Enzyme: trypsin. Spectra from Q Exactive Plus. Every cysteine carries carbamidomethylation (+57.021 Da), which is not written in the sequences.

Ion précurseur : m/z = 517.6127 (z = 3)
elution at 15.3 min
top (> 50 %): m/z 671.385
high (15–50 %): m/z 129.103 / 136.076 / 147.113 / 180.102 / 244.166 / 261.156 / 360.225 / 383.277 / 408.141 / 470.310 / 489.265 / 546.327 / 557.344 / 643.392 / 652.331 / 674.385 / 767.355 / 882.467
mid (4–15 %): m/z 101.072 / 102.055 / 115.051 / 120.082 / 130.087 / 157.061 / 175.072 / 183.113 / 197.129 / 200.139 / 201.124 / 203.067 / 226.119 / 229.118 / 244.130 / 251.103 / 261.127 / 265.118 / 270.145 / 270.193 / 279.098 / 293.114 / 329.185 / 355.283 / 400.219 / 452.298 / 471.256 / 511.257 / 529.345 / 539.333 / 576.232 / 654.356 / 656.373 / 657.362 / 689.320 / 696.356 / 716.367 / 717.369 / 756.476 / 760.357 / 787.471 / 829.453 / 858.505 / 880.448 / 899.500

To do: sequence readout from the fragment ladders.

The 3+ precursor at m/z 517.6127 corresponds to a neutral mass of 1549.816 Da.

y ions in order from the C-terminus, measured from water plus a proton (19.018):
y1 147.113: +128.095 = K
y2 261.156: +114.043 = N
y3 360.225: +99.069 = V
y4 489.265: +129.040 = E
y5 652.331: +163.066 = Y
y6 767.355: +115.024 = D
y7 880.448: +113.093 = L/I
The last y ion falls 670.38 short of MH+, which corresponds to a stretch that the mass alone does not identify

b series (read from the N-terminus; start 1.007, a proton):
b2 270.193: +269.186 = a gap consistent with L/I + R
b3 383.277: +113.084 = L/I
b4 470.310: +87.033 = S
b5 557.344: +87.034 = S
b6 671.385: +114.041 = N
b8 899.500: +228.115 = a gap consistent with D + L/I, or E + V

Putting the steps together: [gap 269.186]LSSNLDYEVNK. This is not a full sequence. L = Leu or Ile.

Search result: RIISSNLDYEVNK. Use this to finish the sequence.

RI accounts for the 269.186 gap (calc. 269.185).
The peptide's calculated mass is 1549.810 Da.

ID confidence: 0.99
Matched peaks: 671.385 [b6]; 129.103 [y1-H2O]; 767.355 [y6]; 652.331 [y5]; 136.076 [imm(Y)]; 261.156 [y2]; 383.277 [b3]; 147.113 [y1]; 360.225 [y3]; 557.344 [b5]; 470.310 [b4]; 489.265 [y4]; 882.467 [b8-NH3]; 643.392 [a6]; 408.141 [internal-DYE]; 539.333 [b5-H2O]; 251.103 [internal-DY-CO]; 130.087 [y1-NH3]; 293.114 [internal-YE]; 157.061 [internal-SS-H2O]; 244.130 [y2-NH3]; 899.500 [b8]; 201.124 [internal-IS]; 279.098 [internal-DY]; 175.072 [internal-SS]; 452.298 [b4-H2O]; 183.113 [internal-IS-H2O]; 229.118 [internal-LD]; 270.193 [b2]; 654.356 [b6-NH3]; 355.283 [a3]; 265.118 [internal-YE-CO]; 102.055 [imm(E)]; 471.256 [y4-H2O]; 880.448 [y7]; 529.345 [a5]